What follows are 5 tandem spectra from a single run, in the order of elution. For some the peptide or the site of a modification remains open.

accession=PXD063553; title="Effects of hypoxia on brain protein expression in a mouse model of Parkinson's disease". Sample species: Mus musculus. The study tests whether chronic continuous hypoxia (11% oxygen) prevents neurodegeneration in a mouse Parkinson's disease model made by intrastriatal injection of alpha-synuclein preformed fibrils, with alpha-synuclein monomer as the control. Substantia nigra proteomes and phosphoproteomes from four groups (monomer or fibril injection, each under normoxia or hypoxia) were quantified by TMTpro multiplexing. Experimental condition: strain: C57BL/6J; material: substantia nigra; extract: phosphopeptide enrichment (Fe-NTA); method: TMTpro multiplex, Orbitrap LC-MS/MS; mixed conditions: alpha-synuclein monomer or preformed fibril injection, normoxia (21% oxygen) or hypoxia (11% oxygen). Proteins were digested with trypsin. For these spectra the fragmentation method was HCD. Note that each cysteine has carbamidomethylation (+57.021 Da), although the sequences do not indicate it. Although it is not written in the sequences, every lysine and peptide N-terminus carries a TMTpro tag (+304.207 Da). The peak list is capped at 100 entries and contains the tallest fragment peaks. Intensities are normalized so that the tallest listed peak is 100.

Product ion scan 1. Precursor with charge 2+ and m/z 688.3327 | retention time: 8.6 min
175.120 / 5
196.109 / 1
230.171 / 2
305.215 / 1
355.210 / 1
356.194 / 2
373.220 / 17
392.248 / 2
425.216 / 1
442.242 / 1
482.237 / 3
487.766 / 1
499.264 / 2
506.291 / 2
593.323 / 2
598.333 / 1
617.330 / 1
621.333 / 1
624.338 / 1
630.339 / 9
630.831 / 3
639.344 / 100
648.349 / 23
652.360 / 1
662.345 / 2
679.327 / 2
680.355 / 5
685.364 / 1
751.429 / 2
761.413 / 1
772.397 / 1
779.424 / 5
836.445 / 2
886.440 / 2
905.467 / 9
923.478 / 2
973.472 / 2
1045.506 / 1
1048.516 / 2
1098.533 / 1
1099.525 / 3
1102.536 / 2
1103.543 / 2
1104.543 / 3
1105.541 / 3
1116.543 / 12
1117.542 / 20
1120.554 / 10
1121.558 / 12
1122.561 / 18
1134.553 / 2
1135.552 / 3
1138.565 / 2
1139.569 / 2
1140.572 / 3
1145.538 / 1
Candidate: SNSSVGS[Phospho]PTR
Reliability: almost certain, 99%
Alternative assignments: n/a
Molecular formula: C46[13C]7H92N15[15N]2O23P
Precursor mass error: +3.1 ppm
Taxon: Mus musculus
Precursor neutral mass: 1374.651 Da
Fragment assignments:
- y1, 175.120
- whole tag, 305.215
- y3-H2O, 355.210
- y3-NH3, 356.194
- y3, 373.220
- b1, 392.248
- y4-H3PO4, 442.242
- y5-H3PO4, 499.264
- b2, 506.291
- b3, 593.323
- y6-H3PO4, 598.333
- precursor-H3PO4++, 639.344
- a4, 652.360
- b4-H2O, 662.345
- precursor-H2O++, 679.327
- b4, 680.355
- y7-H3PO4, 685.364
- a5, 751.429
- b5-H2O, 761.413
- y8-H3PO4, 772.397
- b5, 779.424
- b6, 836.445
- y9-H3PO4, 886.440
- b7-H3PO4, 905.467

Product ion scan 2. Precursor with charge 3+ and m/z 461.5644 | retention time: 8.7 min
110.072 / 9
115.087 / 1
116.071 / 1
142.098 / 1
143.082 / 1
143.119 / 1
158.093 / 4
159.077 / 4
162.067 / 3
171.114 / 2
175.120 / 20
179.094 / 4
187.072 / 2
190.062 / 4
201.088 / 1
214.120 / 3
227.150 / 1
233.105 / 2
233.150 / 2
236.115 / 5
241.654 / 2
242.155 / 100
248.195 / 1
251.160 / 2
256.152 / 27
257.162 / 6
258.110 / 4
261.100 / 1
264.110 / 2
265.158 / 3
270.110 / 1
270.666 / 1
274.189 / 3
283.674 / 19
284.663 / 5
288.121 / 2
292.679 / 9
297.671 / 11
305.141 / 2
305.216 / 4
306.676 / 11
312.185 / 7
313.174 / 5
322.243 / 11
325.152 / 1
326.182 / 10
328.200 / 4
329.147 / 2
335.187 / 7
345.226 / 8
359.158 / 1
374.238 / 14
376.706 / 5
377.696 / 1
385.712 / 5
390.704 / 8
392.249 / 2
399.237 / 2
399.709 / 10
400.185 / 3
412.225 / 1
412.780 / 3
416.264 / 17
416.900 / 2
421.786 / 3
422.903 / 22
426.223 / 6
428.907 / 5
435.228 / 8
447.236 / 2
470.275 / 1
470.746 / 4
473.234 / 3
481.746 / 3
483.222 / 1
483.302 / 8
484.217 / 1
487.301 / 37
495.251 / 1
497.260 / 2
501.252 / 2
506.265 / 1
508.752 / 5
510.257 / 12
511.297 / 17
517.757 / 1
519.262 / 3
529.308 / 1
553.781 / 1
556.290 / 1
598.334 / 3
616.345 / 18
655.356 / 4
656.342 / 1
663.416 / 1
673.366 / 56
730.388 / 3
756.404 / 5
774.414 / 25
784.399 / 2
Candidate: S[Phospho]HTGEAAAVR
Reliability: almost certain, 98%
Alternative assignments: n/a
Molecular formula: C48[13C]7H93N16[15N]2O21P
Precursor mass error: +2.7 ppm
Taxon: Mus musculus
Precursor neutral mass: 1381.671 Da
Fragment assignments:
- H immonium, 110.072
- internal-AA-CO, 115.087
- internal-AA, 143.082
- internal-AV-CO, 143.119
- y1-NH3, 158.093
- internal-TG, 159.077
- internal-AV, 171.114
- y1, 175.120
- internal-GE, 187.072
- internal-EA, 201.088
- internal-AAA, 214.120
- b2-H3PO4++, 256.152
- y2-NH3, 257.162
- internal-GEA, 258.110
- internal-TGE-H2O, 270.110
- y2, 274.189
- internal-TGE, 288.121
- b2++, 305.141
- whole tag, 305.216
- b3-H3PO4++, 306.676
- y3-NH3, 328.200
- internal-GEAA, 329.147
- b4-H3PO4++, 335.187
- y3, 345.226
- internal-TGEA, 359.158
- y4-NH3, 399.237
- b5-H3PO4++, 399.709
- y4, 416.264
- precursor-H3PO4+++, 428.907
- b6-H3PO4++, 435.228
- y9-H2O++, 447.236
- y5-NH3, 470.275
- b7-H3PO4++, 470.746
- b6++, 484.217
- y5, 487.301
- b8-H3PO4++, 506.265
- b2-H3PO4, 511.297
- y6-H2O, 598.334
- y6, 616.345
- y7-H2O, 655.356
- y7-NH3, 656.342
- y7, 673.366
- y8-H2O, 756.404
- y8, 774.414

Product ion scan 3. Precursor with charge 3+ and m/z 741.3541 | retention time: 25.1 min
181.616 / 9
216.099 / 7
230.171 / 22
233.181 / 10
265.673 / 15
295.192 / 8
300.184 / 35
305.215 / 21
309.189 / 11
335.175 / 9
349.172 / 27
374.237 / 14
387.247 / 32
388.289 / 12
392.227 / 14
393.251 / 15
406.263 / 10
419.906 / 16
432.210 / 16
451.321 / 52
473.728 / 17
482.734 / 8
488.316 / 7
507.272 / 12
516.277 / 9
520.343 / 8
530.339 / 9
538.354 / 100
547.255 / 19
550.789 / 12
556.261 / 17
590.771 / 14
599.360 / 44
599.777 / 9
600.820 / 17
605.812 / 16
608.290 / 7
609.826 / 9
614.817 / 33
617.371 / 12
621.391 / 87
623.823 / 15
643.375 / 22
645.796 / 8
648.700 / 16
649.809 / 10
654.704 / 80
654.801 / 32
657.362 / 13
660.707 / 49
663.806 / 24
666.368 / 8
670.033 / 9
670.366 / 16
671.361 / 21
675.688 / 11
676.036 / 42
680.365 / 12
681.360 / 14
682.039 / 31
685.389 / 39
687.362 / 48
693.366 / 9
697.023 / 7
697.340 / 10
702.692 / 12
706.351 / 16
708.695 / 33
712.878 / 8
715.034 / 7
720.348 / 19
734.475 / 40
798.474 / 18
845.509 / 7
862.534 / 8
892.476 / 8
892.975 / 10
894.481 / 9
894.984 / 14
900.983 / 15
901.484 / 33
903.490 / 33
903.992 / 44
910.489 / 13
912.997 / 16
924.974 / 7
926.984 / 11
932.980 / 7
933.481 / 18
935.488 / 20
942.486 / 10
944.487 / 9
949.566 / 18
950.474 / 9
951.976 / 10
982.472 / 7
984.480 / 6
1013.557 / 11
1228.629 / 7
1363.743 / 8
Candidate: S[Phospho]RS[Phospho]PSTESQLM[Oxidation]SK
Reliability: about even, 40%
Alternative assignments: S[Phospho]RSPS[Phospho]TESQLM[Oxidation]SK - less likely, 35%; S[Phospho]RSPST[Phospho]ESQLM[Oxidation]SK - less likely, 20%
Same sequence; the site is what is uncertain.
Taxon: Mus musculus
Precursor neutral mass: 2221.040 Da
Fragment assignments, taking the likeliest candidate:
- b2-H3PO4++, 265.673
- whole tag, 305.215
- b3-H3PO4++, 349.172
- y1, 451.321
- y2-H2O, 520.343
- b2-H3PO4, 530.339
- y2, 538.354
- b7-H3PO4++, 556.261
- b8-H3PO4++, 599.777
- y3-CH4SO, 621.391
- b9-H3PO4++, 663.806
- y3, 685.389
- b3-H3PO4, 697.340
- precursor-H3PO4+++, 708.695
- b10-H3PO4++, 720.348
- y4-CH4SO, 734.475
- y4, 798.474
- y5-CH4SO, 862.534
- y6-CH4SO, 949.566
- b6-H3PO4, 982.472
- y6, 1013.557
- y10-CH4SO, 1363.743

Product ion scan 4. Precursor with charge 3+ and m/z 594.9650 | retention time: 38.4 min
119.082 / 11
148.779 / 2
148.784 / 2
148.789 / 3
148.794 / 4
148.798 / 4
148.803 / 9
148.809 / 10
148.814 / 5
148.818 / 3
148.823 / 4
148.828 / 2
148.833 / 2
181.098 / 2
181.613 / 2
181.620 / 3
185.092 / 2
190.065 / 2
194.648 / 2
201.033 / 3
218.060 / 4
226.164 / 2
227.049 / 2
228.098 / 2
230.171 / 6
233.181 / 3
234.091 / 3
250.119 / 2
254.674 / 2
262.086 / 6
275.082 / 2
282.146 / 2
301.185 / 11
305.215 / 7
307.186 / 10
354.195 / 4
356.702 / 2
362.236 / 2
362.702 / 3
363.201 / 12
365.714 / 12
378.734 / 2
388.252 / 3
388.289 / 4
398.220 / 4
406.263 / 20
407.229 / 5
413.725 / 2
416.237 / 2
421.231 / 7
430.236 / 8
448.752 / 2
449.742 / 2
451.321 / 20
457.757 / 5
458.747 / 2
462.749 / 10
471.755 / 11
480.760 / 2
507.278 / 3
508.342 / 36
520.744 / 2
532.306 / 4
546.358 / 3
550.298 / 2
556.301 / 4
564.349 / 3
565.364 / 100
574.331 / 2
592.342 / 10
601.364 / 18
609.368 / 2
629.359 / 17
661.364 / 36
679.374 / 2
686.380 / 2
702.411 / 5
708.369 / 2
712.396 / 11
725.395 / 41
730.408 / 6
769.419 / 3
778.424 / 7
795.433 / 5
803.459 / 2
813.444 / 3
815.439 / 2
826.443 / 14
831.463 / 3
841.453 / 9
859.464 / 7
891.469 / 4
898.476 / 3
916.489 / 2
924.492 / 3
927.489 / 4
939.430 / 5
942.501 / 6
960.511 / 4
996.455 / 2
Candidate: TWS[Phospho]PTTCGGK
Reliability: almost certain, 99%
Alternative assignments: n/a
Molecular formula: C62[13C]14H122N15[15N]4O25PS
Precursor mass error: +3.5 ppm
Taxon: Mus musculus
Precursor neutral mass: 1781.873 Da
Fragment assignments:
- internal-CG-CO, 190.065
- internal-CG, 218.060
- y1++, 226.164
- internal-TC-CO, 234.091
- y2++, 254.674
- internal-TC, 262.086
- internal-CGG, 275.082
- whole tag, 305.215
- y4++, 363.201
- b1, 406.263
- y5++, 413.725
- y1, 451.321
- y2, 508.342
- a2, 564.349
- y3, 565.364
- b2-H2O, 574.331
- b2, 592.342
- b3-H3PO4, 661.364
- y4-NH3, 708.369
- y4, 725.395
- y5, 826.443
- b5-H3PO4, 859.464
- y6, 927.489
- b5-H2O, 939.430
- b6-H3PO4, 960.511

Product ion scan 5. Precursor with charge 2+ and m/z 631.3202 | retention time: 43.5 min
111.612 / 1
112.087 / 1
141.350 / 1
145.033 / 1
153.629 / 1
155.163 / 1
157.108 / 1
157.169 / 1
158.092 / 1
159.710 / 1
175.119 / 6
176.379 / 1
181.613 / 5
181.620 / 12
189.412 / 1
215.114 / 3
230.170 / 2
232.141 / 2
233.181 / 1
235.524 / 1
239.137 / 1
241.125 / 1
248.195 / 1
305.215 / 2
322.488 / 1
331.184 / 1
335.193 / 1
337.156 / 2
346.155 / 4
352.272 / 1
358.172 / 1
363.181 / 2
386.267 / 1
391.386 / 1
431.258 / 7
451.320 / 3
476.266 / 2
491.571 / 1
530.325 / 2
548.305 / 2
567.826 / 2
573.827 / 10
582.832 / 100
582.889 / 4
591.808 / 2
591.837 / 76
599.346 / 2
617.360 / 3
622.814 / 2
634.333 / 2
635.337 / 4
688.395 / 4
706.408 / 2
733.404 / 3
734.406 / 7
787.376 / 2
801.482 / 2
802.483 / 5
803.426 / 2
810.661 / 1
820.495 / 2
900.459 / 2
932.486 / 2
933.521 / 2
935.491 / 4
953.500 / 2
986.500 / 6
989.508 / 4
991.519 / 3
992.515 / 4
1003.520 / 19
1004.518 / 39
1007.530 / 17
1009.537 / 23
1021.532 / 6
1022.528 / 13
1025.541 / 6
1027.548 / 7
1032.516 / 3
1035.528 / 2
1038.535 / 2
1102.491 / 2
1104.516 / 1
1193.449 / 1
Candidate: GS[Phospho]VSALMGR
Reliability: highly likely, 90%
Alternative assignments: n/a
Molecular formula: C43[13C]7H90N13[15N]2O18PS
Precursor mass error: +2.9 ppm
Taxon: Mus musculus
Precursor neutral mass: 1260.626 Da
Fragment assignments:
- R-NH3 immonium, 112.087
- y1-H2O, 157.108
- y1-NH3, 158.092
- y1, 175.119
- y2-NH3, 215.114
- y2, 232.141
- whole tag, 305.215
- y3-NH3, 346.155
- y3, 363.181
- b2-H3PO4, 431.258
- y4, 476.266
- b3-H3PO4, 530.325
- b4-H3PO4, 617.360
- y6, 634.333
- b5-H3PO4, 688.395
- y7, 733.404
- b6-H3PO4, 801.482